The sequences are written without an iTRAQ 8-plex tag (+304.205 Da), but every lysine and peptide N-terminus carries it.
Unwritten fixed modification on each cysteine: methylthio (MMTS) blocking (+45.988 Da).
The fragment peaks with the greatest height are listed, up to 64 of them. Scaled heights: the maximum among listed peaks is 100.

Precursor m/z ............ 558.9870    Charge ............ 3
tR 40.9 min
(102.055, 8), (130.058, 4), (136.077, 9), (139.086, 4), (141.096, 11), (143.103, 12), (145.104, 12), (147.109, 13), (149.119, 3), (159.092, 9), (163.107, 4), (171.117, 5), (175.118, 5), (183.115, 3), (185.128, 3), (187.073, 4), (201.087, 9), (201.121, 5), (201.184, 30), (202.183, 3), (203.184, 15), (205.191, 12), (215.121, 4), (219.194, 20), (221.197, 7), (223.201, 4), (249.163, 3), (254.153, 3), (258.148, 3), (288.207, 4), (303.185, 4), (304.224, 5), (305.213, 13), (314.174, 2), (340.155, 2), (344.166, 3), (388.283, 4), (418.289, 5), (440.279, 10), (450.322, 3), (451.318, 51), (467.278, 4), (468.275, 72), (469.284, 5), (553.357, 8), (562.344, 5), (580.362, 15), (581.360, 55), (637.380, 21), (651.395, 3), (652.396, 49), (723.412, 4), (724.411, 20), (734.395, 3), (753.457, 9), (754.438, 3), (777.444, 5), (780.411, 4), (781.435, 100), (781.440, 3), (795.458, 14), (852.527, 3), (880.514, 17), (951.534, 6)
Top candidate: YLAEVASGEK [0.99]
Modified residues: only the fixed ones; Formula: C61[13C]14H123N17[15N]2O23; Calculated mass: 1673.9450 Da; Error: -3.5 ppm; Matched intensity: 52%; Bond coverage: 9 of 9; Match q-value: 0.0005; From protein: 14-3-3 protein eta (YWHAH, Q04917); Location: 133-142; Protein's organism: Homo sapiens; Measured neutral mass: 1673.939 Da; Residues the ladder does not order: none
Ions assigned: 468.275 b1, 581.360 b2, 451.318 y1, 652.396 b3, 637.380 y3, 724.411 y4, 880.514 b5, 580.362 y2, 795.458 y5, 305.213 cleaved tag, 440.279 a1, 136.077 Imm-Y, 201.087 AE internal, 102.055 Imm-E, 553.357 a2, 951.534 b6, 777.444 y5-H2O, 562.344 y2-H2O, 185.128 LA internal, 781.440 b4

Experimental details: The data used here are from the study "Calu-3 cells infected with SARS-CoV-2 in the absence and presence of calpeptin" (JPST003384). Species of origin: Homo sapiens. Conditions of this sample: strain: Calu-3; material: cells. The peptides result from digestion with trypsin. Spectra from TripleTOF 5600.